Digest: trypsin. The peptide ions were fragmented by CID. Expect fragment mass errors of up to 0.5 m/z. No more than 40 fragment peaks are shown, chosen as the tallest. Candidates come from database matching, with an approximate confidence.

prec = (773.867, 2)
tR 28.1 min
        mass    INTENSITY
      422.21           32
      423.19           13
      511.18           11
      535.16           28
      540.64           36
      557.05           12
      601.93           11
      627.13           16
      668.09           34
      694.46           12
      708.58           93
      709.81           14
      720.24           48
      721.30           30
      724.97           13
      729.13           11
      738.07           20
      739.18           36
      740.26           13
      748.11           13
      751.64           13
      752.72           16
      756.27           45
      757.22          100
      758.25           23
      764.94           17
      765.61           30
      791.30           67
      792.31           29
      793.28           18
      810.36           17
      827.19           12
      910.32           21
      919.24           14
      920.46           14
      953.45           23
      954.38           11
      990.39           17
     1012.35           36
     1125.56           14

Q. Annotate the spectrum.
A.
422.21  y3
535.16  y4
720.24  y6
791.30  y7
919.24  y8
990.39  y9
668.09  y12²⁺
557.05  b5
756.27  b7
827.19  b8
1012.35  b10
1125.56  b11
810.36  b8-NH3
764.94  p-H2O²⁺
423.19  y3 13C
792.31  y7 13C

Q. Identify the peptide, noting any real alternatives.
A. VIDNDAQAGQLC(+57.02)SR (99%)